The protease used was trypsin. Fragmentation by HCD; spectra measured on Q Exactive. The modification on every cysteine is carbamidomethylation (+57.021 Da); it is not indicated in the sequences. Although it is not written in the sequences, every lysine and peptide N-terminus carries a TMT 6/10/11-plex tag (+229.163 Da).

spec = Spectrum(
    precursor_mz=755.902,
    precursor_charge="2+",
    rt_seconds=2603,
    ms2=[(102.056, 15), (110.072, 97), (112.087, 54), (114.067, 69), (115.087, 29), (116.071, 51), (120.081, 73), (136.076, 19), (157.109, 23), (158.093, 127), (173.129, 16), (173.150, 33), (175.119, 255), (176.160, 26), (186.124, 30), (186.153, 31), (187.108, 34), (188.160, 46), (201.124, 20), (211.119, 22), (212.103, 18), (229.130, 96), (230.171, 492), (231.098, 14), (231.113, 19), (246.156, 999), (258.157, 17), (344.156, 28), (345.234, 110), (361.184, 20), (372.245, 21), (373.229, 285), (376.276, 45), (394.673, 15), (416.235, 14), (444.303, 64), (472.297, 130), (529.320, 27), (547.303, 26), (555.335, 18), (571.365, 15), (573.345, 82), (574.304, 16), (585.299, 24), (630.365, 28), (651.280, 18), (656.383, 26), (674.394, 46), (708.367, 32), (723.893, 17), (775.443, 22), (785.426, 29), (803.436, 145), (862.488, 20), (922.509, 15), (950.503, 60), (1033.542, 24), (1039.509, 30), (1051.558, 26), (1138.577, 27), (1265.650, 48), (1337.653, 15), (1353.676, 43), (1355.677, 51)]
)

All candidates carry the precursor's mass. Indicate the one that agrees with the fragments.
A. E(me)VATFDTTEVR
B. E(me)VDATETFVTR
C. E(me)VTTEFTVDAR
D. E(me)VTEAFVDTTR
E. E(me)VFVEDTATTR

Selected: C, E(me)VTTEFTVDAR. Matched b and y fragment ions: 5 for A, 5 for B, 14 for C, 6 for D and 5 for E.

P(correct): 90%
Assignments:
175.119: y1
246.156: y2
361.184: y3
708.367: y6
1039.509: y9
1138.577: y10
373.229: b1
472.297: b2
573.345: b3
674.394: b4
803.436: b5
950.503: b6
1051.558: b7
1265.650: b9
157.109: y1-H2O
158.093: y1-NH3
229.130: y2-NH3
344.156: y3-NH3
555.335: b3-H2O
656.383: b4-H2O
785.426: b5-H2O
1033.542: b7-H2O
345.234: a1
444.303: a2
775.443: a5
922.509: a6
173.129: int VT-CO
201.124: int VT
231.098: int TE
102.056: imm(E)
112.087: imm(R-NH3)
120.081: imm(F)
230.171: tag ion